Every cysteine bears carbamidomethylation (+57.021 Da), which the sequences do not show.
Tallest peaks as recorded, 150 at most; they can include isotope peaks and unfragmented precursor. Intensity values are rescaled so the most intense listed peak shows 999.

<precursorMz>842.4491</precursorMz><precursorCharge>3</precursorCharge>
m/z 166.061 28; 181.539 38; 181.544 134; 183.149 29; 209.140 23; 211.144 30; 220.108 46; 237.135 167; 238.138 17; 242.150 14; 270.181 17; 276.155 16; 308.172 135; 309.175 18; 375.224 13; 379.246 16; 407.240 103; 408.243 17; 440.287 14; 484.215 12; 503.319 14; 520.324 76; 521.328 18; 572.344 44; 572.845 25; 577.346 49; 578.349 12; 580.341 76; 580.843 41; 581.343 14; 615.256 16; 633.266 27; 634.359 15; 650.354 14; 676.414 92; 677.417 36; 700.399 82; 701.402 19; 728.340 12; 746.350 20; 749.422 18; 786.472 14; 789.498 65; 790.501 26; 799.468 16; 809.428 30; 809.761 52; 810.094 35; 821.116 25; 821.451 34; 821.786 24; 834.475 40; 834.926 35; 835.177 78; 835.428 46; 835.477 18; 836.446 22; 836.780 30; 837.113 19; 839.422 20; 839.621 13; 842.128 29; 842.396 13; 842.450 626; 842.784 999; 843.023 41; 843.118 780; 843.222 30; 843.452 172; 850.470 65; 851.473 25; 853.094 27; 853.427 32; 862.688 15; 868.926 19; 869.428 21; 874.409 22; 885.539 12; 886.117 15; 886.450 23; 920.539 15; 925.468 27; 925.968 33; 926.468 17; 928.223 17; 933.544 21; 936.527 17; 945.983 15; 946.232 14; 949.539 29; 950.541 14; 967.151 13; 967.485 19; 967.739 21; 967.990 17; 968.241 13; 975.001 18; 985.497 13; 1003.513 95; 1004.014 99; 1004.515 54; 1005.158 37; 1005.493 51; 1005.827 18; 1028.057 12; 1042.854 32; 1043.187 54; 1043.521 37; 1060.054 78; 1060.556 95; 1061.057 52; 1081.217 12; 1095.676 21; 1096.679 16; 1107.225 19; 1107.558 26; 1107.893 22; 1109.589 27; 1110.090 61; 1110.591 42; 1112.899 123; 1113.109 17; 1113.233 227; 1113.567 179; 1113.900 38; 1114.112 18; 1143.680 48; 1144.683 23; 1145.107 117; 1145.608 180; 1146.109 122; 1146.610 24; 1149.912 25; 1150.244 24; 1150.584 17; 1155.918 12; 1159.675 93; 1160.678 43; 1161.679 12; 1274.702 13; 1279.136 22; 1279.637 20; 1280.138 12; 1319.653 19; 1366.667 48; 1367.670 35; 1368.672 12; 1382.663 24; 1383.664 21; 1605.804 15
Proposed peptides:
1) VHAVIGVLMDDTDPLVTVM(+15.99)KVEK (confidence 99%)
Error: -1.0 ppm | Cleavages seen: 18 of 22 | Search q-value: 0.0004 | Protein's organism: Homo sapiens | Measured neutral mass: 2524.325 Da | Residues whose order the peaks leave open: D10-T12, P14-L15, E22-K23
What each peak is: 183.149 is int PL-28, 209.140 is a2, 211.144 is int PL, 237.135 is b2, 238.138 is b2 M+1, 270.181 is int VIG, 276.155 is y2, 308.172 is b3, 309.175 is b3 M+1, 375.224 is y3, 379.246 is a4, 407.240 is b4, 408.243 is b4 M+1, 503.319 is y4, 520.324 is b5, 521.328 is b5 M+1, 577.346 is b6, 578.349 is b6 M+1, 580.341 is y10^2, 580.843 is y10^2 M+1, 581.343 is y10^2 M+2, 650.354 is y5, 676.414 is b7, 677.417 is b7 M+1, 749.422 is y6, 786.472 is y7-64, 789.498 is b8, 790.501 is b8 M+1, 809.428 is y22^3, 809.761 is y22^3 M+1, 810.094 is y22^3 M+2, 821.116 is prec-64^3, 821.451 is prec-64^3 M+1, 821.786 is prec-64^3 M+2, 836.446 is prec-18^3, 836.780 is prec-18^3 M+1, 837.113 is prec-18^3 M+2, 842.450 is prec^3, 842.784 is prec^3 M+1, 843.118 is prec^3 M+2, 843.452 is prec^3 M+3, 850.470 is y7, 851.473 is y7 M+1, 868.926 is y15^2, 869.428 is y15^2 M+1, 885.539 is y8-64, 920.539 is b9, 925.468 is y16^2, 925.968 is y16^2 M+1, 926.468 is y16^2 M+2, 949.539 is y8, 950.541 is y8 M+1, 975.001 is y17^2, 1003.513 is y18^2, 1004.014 is y18^2 M+1, 1004.515 is y18^2 M+2, 1028.057 is y19-64^2, 1060.054 is y19^2, 1060.556 is y19^2 M+1, 1061.057 is y19^2 M+2, 1095.676 is y10-64, 1096.679 is y10-64 M+1, 1109.589 is y20^2, 1110.090 is y20^2 M+1, 1110.591 is y20^2 M+2, 1113.109 is y21-64^2, 1145.107 is y21^2, 1145.608 is y21^2 M+1, 1146.109 is y21^2 M+2, 1146.610 is y21^2 M+3, 1159.675 is y10, 1160.678 is y10 M+1, 1161.679 is y10 M+2, 1274.702 is y11, 1366.667 is b13, 1367.670 is b13 M+1, 1368.672 is b13 M+2, 1605.804 is y14

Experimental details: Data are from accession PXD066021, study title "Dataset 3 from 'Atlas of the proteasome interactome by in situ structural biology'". Sample from Homo sapiens. Recorded for this sample: strain: HCT116; material: cells; genotype: RPN11 biotin-TEV tagged knock-in; treatment: in situ SDA UV crosslinking. Cleaved with trypsin. MS used: Orbitrap Eclipse.